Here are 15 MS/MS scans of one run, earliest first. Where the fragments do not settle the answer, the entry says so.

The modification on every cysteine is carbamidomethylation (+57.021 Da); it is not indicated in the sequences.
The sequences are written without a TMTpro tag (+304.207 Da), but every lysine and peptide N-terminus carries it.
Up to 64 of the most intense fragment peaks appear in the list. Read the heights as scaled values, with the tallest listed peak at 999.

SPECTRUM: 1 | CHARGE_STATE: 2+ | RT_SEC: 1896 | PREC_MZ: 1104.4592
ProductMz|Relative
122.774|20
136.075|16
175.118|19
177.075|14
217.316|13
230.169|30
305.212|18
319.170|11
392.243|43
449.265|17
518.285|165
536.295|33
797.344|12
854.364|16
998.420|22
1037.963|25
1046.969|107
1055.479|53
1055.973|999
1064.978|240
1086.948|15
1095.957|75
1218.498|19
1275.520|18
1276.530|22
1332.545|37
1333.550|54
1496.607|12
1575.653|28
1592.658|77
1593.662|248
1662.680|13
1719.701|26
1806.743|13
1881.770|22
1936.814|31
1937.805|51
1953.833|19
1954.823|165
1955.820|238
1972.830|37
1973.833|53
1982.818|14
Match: SGS[+79.9663]PYGGGYGSGGGSGGYGSR, near certain
Order not fixed by the main ion series: P4-Y5, G8-Y9, G10-S11, G13-Y18, G19-S20
Peak annotations: 175.118 is y1, 319.170 is y3, 797.344 is y9, 854.364 is y10, 998.420 is y12, 1218.498 is y14, 1275.520 is y15, 1332.545 is y16, 1592.658 is y18, 392.243 is b1, 449.265 is b2, 1575.653 is y18-NH3, 518.285 is b3-H3PO4, 1055.479 is prec-H3PO4++, 1095.957 is prec-NH3++, 136.075 is immonium Y, 305.212 is whole tag, 1276.530 is y15 isotope, 1333.550 is y16 isotope

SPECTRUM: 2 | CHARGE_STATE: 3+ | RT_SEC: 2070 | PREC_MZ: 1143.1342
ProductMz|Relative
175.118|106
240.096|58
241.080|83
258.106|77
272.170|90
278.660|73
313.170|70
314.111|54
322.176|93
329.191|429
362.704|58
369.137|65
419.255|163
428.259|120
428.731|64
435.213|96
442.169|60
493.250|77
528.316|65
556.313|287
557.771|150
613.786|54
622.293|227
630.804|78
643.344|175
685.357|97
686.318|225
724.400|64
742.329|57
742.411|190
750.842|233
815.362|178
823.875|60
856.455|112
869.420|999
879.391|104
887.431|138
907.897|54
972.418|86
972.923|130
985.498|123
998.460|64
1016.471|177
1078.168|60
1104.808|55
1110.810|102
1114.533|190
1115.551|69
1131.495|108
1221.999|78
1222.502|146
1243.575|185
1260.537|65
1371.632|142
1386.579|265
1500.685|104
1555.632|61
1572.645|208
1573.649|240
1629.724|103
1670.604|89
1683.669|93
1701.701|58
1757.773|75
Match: not identified

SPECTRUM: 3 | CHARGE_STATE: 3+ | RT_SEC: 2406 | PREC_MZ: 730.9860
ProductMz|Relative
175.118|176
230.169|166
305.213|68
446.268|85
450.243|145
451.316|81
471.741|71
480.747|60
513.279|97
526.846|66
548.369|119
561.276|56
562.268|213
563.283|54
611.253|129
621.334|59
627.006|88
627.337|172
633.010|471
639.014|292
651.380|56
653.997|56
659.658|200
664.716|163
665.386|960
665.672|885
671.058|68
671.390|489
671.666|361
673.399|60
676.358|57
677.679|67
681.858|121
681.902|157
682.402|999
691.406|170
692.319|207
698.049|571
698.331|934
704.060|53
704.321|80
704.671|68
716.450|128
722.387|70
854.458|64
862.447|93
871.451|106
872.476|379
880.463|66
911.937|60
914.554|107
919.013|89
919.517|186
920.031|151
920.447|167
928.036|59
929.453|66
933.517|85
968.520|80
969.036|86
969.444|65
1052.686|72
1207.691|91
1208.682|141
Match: GGRS[+79.9663]RS[+79.9663]SS[+79.9663]PVTELASR, long shot; alternatively GGRSRS[+79.9663]S[+79.9663]S[+79.9663]PVTELASR, long shot; alternatively GGRS[+79.9663]RSS[+79.9663]S[+79.9663]PVTELASR, long shot
Too few site-determining ions to place the modification firmly.
Peak annotations for the first candidate: 175.118 is y1, 446.268 is y4, 676.358 is y6, 872.476 is y8, 854.458 is y8-H2O, 880.463 is b5-H2O, 611.253 is b8-H3PO4++, 698.331 is prec-H3PO4+++, 305.213 is whole tag

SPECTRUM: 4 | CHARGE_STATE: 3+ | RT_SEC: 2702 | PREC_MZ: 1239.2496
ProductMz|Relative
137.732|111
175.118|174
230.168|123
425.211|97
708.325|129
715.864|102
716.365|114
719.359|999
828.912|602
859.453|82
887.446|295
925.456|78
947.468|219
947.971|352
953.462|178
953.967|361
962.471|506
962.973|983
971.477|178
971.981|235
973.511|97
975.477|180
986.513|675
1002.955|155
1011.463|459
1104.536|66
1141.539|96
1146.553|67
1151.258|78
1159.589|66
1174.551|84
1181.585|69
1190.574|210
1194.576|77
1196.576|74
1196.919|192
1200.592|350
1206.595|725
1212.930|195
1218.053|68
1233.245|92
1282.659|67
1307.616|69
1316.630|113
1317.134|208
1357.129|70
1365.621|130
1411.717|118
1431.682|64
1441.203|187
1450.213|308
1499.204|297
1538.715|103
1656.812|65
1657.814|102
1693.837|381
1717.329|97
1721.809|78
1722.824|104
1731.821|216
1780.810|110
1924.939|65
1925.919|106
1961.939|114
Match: GGQGDPAVPAQQPADPST[+79.9663]PERQSSPSGSEQLVR picked at isotope +1, likely; alternatively GGQGDPAVPAQQPADPS[+79.9663]TPERQSSPSGSEQLVR picked at isotope +1, long shot; alternatively GGQGDPAVPAQQ[+0.9840]PADPS[+79.9663]TPERQSSPSGSEQLVR, long shot
Peak annotations for the first candidate: 175.118 is y1, 715.864 is y13++, 1656.812 is y15, 828.912 is y15++, 1011.463 is y18++, 719.359 is b5, 887.446 is b7, 986.513 is b8, 1282.659 is b11, 1693.837 is b15, 962.471 is y18-H3PO4++, 1002.955 is y18-NH3++, 859.453 is a7, 1233.245 is prec-NH3+++, 425.211 is internal-PAQQ, 716.365 is y13++ isotope, 962.973 is y18-H3PO4++ isotope, 1657.814 is y15 isotope

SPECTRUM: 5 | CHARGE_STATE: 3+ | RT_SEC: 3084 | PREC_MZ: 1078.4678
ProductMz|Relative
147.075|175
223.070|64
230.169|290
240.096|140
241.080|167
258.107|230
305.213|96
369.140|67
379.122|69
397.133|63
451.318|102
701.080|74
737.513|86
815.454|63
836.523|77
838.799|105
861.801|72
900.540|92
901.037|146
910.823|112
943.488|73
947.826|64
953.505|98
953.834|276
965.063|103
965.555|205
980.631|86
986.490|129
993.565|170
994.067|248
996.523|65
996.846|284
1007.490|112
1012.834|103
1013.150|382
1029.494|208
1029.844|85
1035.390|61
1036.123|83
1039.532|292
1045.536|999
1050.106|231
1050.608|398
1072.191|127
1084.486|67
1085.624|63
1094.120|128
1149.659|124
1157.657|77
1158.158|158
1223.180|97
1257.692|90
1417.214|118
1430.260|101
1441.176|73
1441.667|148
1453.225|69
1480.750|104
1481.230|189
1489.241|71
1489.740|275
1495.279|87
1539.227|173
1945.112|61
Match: unknown

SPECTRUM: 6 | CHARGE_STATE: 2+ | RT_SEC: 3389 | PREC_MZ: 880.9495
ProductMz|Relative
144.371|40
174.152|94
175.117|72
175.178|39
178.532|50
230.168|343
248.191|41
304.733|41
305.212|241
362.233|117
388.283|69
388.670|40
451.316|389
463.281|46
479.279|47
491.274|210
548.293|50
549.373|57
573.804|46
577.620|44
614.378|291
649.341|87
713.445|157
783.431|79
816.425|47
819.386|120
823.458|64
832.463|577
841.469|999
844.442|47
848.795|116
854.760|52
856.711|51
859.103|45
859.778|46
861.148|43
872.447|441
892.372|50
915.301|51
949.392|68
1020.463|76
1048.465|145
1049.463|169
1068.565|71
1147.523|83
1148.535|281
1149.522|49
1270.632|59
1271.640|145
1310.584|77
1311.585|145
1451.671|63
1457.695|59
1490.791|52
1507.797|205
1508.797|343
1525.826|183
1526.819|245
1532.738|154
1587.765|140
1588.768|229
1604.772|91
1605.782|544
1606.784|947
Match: GEGTY[+79.9663]GVVYK, near certain
Order not fixed by the main ion series: none
Peak annotations: 451.316 is y1, 614.378 is y2, 713.445 is y3, 1270.632 is y8, 362.233 is b1, 491.274 is b2, 548.293 is b3, 649.341 is b4, 892.372 is b5, 949.392 is b6, 1048.465 is b7, 1147.523 is b8, 1310.584 is b9, 463.281 is a2, 1020.463 is a7, 872.447 is prec-NH3++, 305.212 is whole tag, 1049.463 is b7 isotope

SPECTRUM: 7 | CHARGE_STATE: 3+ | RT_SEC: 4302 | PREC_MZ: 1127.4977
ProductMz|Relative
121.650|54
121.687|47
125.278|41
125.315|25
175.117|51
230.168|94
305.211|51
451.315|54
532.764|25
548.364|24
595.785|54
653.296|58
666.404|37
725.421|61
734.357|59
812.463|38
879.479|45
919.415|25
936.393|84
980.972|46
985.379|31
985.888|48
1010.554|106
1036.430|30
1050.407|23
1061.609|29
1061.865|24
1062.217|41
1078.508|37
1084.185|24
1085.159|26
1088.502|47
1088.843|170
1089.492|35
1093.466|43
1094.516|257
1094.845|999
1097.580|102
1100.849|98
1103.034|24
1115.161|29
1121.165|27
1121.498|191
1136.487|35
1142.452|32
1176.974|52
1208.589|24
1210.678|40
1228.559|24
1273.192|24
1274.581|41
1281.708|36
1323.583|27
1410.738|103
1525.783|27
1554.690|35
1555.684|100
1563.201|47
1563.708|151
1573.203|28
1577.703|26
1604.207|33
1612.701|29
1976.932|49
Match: GQEDSSRGS[+79.9663]DNSSYDEALSPTSPGPLSVR picked at isotope +1, likely; alternatively GQEDSS[+79.9663]RGSDNSSYDEALSPTSPGPLSVR picked at isotope +1, long shot; alternatively GQEDS[+79.9663]SRGSDNSSYDEALSPTSPGPLSVR picked at isotope +1, long shot
Too few site-determining ions to place the modification firmly.
Peak annotations for the first candidate: 175.117 is y1, 725.421 is y7, 812.463 is y8, 1010.554 is y10, 1097.580 is y11, 1210.678 is y12, 1281.708 is y13, 1410.738 is y14, 1525.783 is y15, 1976.932 is y19, 1323.583 is y25++, 734.357 is b4, 532.764 is b7++, 985.379 is b15++, 1274.581 is y25-H3PO4++, 595.785 is b9-H3PO4++, 653.296 is b10-H3PO4++, 936.393 is b15-H3PO4++, 1036.430 is b17-H3PO4++, 1136.487 is b19-H3PO4++, 1176.974 is b19-NH3++, 1094.516 is prec-H3PO4+++, 1121.165 is prec-H2O+++, 1121.498 is prec-NH3+++, 305.211 is whole tag, 985.888 is b15++ isotope, 1094.845 is prec-H3PO4+++ isotope

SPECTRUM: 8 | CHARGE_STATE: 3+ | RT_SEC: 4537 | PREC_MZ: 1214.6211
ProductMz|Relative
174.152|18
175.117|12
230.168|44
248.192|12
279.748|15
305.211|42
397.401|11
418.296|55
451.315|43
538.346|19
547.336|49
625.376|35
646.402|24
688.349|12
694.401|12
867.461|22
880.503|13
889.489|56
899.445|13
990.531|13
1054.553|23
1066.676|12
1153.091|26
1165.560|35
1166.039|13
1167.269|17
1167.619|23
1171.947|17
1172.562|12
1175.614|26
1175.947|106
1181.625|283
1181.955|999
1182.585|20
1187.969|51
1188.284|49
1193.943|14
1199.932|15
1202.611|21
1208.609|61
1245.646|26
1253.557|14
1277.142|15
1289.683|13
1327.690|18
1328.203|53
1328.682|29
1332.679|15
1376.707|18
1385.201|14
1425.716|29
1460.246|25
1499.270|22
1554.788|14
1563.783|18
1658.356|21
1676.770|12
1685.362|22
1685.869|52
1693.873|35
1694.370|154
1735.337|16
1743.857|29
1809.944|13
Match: IEVQDTSGGTTALRPSASTQALSSSVS[+79.9663]SSK picked at isotope +1, toss-up; alternatively IEVQDTSGGTTALRPSASTQALSSS[+79.9663]VSSSK picked at isotope +1, long shot; alternatively IEVQDTSGGTTALRPSASTQALSS[+79.9663]SVSSSK picked at isotope +1, long shot; alternatively IEVQDTSGGTTALRPSASTQALS[+79.9663]SSVSSSK picked at isotope +1, long shot
Too few site-determining ions to place the modification firmly.
Peak annotations for the first candidate: 451.315 is y1, 538.346 is y2, 625.376 is y3, 418.296 is b1, 547.336 is b2, 646.402 is b3, 889.489 is b5, 990.531 is b6, 867.461 is b14++, 1153.091 is b20++, 694.401 is y4-H3PO4, 880.503 is y6-H3PO4, 1054.553 is y8-H3PO4, 1809.944 is y16-H3PO4, 1327.690 is y25-H3PO4++, 1385.201 is y26-H3PO4++, 1181.625 is prec-H3PO4+++, 1208.609 is prec-NH3+++, 305.211 is whole tag, 1181.955 is prec-H3PO4+++ isotope, 1328.203 is y25-H3PO4++ isotope

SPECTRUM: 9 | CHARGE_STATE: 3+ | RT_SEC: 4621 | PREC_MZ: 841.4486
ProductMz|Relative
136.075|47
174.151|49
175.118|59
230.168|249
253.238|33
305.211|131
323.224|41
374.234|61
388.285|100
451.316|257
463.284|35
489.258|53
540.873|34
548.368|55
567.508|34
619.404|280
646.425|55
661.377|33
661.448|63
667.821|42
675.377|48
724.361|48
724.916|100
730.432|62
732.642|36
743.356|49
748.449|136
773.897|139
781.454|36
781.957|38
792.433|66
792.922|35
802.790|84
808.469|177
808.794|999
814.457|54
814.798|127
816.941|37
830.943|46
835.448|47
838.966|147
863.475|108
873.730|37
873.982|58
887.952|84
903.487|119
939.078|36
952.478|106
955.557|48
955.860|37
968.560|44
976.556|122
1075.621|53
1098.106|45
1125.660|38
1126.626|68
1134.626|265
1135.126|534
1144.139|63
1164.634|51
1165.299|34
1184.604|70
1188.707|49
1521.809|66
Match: S[+79.9663]DEEGKLVIDEPAK, near certain
Order not fixed by the main ion series: S1-D2, E3-K6, P12-A13
Peak annotations: 451.316 is y1, 619.404 is y3, 748.449 is y4, 863.475 is y5, 976.556 is y6, 1075.621 is y7, 1188.707 is y8, 968.560 is y12++, 667.821 is b6++, 724.361 is b7++, 773.897 is b8++, 887.952 is b10++, 952.478 is b11++, 730.432 is y4-H2O, 489.258 is b2-H3PO4, 675.377 is b7-H3PO4++, 724.916 is b8-H3PO4++, 781.454 is b9-H3PO4++, 838.966 is b10-H3PO4++, 903.487 is b11-H3PO4++, 808.794 is prec-H3PO4+++, 835.448 is prec-H2O+++, 305.211 is whole tag, 781.957 is b9-H3PO4++ isotope

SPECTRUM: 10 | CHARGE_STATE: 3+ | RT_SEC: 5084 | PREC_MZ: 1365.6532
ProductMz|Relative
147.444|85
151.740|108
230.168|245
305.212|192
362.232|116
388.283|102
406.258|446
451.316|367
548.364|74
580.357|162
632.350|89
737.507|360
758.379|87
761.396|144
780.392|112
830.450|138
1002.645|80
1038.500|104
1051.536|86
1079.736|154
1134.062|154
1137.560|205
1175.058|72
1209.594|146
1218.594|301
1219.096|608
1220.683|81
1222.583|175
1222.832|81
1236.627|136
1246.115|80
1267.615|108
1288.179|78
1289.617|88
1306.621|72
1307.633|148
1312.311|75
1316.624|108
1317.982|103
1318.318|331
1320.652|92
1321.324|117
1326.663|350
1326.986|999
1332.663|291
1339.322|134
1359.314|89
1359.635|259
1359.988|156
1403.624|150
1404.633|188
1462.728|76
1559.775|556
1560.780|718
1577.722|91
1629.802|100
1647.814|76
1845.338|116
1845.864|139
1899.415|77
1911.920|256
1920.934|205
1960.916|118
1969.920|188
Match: TPEEGGYSYDISEKTTS[+79.9663]PPEVSGYSYEK picked at isotope +2, likely; alternatively TPEEGGYSYDIS[+79.9663]EKTTSPPEVSGYSYEK picked at isotope +2, long shot; alternatively TPEEGGYSYDISEKT[+79.9663]TSPPEVSGYSYEK picked at isotope +2, long shot
Too few site-determining ions to place the modification firmly.
Peak annotations for the first candidate: 451.316 is y1, 580.357 is y2, 830.450 is y4, 1137.560 is y7, 1236.627 is y8, 1462.728 is y10, 1559.775 is y11, 780.392 is y11++, 406.258 is b1, 632.350 is b3, 761.396 is b4, 1038.500 is b7, 1403.624 is b10, 1560.780 is y22-H3PO4++, 1218.594 is b17-H3PO4++, 1359.314 is prec-NH3+++, 305.212 is whole tag, 1219.096 is b17-H3PO4++ isotope, 1404.633 is b10 isotope

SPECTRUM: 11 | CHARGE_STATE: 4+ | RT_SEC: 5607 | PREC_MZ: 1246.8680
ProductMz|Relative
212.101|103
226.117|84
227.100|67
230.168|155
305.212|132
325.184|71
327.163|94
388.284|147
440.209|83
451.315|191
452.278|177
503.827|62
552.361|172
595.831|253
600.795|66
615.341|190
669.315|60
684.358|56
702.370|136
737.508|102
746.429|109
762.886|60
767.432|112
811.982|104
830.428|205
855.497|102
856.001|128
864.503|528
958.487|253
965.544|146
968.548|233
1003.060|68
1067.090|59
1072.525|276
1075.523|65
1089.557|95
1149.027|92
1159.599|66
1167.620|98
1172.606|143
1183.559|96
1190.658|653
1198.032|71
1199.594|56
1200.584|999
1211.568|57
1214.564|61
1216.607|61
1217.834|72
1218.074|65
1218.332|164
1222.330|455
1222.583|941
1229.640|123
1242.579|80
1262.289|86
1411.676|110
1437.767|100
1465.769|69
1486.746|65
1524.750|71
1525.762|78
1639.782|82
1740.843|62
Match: FYSQQNQPNLDTQSGPESLLNSQS[+79.9663]PESKPQTPSQTK picked at isotope +1, very likely
Order not fixed by the main ion series: P8-N9, Q13-L20, S22-S24, P25-E26, P29-Q30, P32-Q34
Peak annotations: 451.315 is y1, 552.361 is y2, 864.503 is y5, 965.544 is y6, 1190.658 is y8, 595.831 is y8++, 811.982 is y9++, 855.497 is y10++, 968.548 is y12++, 1159.599 is y15++, 1216.607 is y16++, 452.278 is b1, 615.341 is b2, 702.370 is b3, 830.428 is b4, 958.487 is b5, 1072.525 is b6, 1200.584 is b7, 1411.676 is b9, 1524.750 is b10, 1639.782 is b11, 1740.843 is b12, 1003.060 is y13-H3PO4++, 1067.090 is y14-H3PO4++, 1167.620 is y16-H3PO4++, 1465.769 is y22-H3PO4++, 684.358 is b3-H2O, 1183.559 is b7-NH3, 212.101 is internal-PN, 226.117 is internal-QP, 227.100 is internal-PE, 325.184 is internal-PNL, 327.163 is internal-PQT, 440.209 is internal-PNLD, 669.315 is internal-PNLDTQ, 746.429 is internal-PESK, 305.212 is whole tag, 856.001 is y10++ isotope, 1525.762 is b10 isotope

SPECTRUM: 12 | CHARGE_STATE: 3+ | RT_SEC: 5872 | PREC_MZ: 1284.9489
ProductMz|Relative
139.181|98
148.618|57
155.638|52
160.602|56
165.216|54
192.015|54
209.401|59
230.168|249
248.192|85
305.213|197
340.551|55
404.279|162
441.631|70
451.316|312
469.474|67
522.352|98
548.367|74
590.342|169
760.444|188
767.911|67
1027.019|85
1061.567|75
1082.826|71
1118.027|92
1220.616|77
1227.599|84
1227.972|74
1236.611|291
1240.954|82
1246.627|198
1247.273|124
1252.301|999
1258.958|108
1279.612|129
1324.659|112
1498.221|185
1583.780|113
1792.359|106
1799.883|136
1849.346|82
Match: VADGLPLAASMQEDEQSGRDLQQYQS[+79.9663]QAK picked at isotope +1, toss-up; alternatively VADGLPLAAS[+79.9663]MQEDEQSGRDLQQYQSQAK picked at isotope +1, long shot; alternatively VADGLPLAASMQEDEQSGRDLQQY[+79.9663]QSQAK picked at isotope +1, long shot; alternatively VADGLPLAASMQEDEQS[+79.9663]GRDLQQYQSQAK picked at isotope +1, long shot
Too few site-determining ions to place the modification firmly.
Peak annotations for the first candidate: 451.316 is y1, 522.352 is y2, 404.279 is b1, 590.342 is b3, 760.444 is b5, 305.213 is whole tag

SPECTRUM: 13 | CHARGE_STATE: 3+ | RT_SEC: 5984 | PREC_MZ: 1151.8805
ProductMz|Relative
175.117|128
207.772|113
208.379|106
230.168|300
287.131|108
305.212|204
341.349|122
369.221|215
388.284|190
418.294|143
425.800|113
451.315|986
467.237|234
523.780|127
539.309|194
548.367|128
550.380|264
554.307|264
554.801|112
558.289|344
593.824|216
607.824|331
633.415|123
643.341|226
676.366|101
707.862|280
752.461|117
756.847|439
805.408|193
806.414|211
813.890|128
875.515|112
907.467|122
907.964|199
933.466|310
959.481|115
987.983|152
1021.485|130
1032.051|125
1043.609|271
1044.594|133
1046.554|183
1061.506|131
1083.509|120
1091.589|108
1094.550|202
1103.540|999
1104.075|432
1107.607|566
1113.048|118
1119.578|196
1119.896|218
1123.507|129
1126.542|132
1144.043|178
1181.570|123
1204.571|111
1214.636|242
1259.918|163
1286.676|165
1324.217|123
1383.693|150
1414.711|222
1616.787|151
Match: AYHEQLT[+79.9663]VAEITN[+0.9840]ACFEPANQMVK, long shot; alternatively AYHEQLT[+79.9663]VAEITNACFEPAN[+0.9840]QMVK, long shot; alternatively AYHEQLT[+79.9663]VAEITNACFEPANQ[+0.9840]MVK, long shot; alternatively AYHEQLT[+79.9663]VAEITNACFEPANQMVK picked at isotope +1, long shot
Either deamidation, or the instrument picked a heavier isotope.
Peak annotations for the first candidate: 451.315 is y1, 550.380 is y2, 539.309 is b2, 676.366 is b3, 805.408 is b4, 933.466 is b5, 467.237 is b5++, 1046.554 is b6, 523.780 is b6++, 1181.570 is b18-H3PO4++, 305.212 is whole tag

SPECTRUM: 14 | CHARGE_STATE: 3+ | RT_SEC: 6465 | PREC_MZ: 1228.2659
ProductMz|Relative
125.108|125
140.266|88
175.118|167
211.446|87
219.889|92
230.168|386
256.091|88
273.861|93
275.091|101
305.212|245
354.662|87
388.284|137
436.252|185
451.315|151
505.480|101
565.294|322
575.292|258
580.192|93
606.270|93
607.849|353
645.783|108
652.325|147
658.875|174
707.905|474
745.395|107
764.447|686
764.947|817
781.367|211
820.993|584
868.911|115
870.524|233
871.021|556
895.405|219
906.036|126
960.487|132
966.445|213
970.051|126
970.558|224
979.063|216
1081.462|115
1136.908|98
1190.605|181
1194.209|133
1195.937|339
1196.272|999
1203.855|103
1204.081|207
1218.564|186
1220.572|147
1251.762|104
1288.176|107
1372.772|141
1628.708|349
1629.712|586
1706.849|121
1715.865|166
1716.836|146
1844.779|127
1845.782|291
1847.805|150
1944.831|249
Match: TFNKDTVIIVSEPS[+79.9663]EDEESQGLPTMAR picked at isotope +1, very likely; alternatively TFNKDTVIIVS[+79.9663]EPSEDEESQGLPTMAR picked at isotope +1, long shot
Too few site-determining ions to place the modification firmly.
Order not fixed by the main ion series: T1-D5, T6-V7, S11-D16, S19-Q20, G21-L22, P23-A26
Peak annotations for the first candidate: 175.118 is y1, 575.292 is y5, 745.395 is y7, 960.487 is y9, 1218.564 is y11, 607.849 is b5++, 707.905 is b7++, 764.447 is b8++, 820.993 is b9++, 870.524 is b10++, 1628.708 is y15-H3PO4, 1844.779 is y17-H3PO4, 970.051 is b12-NH3++, 305.212 is whole tag, 764.947 is b8++ isotope, 871.021 is b10++ isotope, 970.558 is b12-NH3++ isotope, 1629.712 is y15-H3PO4 isotope, 1845.782 is y17-H3PO4 isotope

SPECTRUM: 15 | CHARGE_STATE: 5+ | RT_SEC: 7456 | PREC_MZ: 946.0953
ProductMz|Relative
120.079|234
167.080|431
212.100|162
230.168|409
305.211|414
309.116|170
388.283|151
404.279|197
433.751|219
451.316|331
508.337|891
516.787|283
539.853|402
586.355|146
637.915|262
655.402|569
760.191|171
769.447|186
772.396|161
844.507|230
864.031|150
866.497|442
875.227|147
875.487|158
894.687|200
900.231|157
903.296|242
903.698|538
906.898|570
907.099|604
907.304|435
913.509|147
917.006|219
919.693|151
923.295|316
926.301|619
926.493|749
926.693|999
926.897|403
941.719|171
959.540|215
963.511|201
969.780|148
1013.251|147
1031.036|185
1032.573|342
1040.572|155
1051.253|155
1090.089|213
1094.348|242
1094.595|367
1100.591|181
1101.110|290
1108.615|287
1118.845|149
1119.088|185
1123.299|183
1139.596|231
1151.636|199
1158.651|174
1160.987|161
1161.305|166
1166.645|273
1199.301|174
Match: VLKEPVNLEGDDTS[+79.9663]LIHGKIPSEMPS[+79.9663]PNFGK picked at isotope +1, long shot; alternatively VLKEPVNLEGDDTSLIHGKIPS[+79.9663]EMPS[+79.9663]PNFGK picked at isotope +1, long shot; alternatively VLKEPVNLEGDDT[+79.9663]SLIHGKIPSEMPS[+79.9663]PNFGK picked at isotope +1, long shot
Too few site-determining ions to place the modification firmly.
Peak annotations for the first candidate: 451.316 is y1, 508.337 is y2, 655.402 is y3, 769.447 is y4, 866.497 is y5, 433.751 is y5++, 404.279 is b1, 539.853 is b4++, 637.915 is b6++, 844.507 is b10++, 959.540 is b12++, 1051.253 is b20+++, 1199.301 is b24+++, 1032.573 is y7-H3PO4, 516.787 is y7-H3PO4++, 1101.110 is b15-H3PO4++, 926.301 is prec-H3PO4^5, 120.079 is immonium F, 305.211 is whole tag

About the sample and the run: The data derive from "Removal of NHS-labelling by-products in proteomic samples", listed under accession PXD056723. The study's record names Homo sapiens and Bos taurus. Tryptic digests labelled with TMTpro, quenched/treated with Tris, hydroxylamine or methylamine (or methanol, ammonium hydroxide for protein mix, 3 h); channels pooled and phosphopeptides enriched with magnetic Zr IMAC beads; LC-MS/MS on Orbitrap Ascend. Experimental condition: strain: Expi293; material: cell line tryptic peptides; treatment: pooled quench conditions; extract: phosphopeptide enriched (Zr IMAC); pooled channels: Tris, hydroxylamine, methylamine quench. Proteolysis: trypsin. Spectra were recorded on Orbitrap Ascend using HCD fragmentation.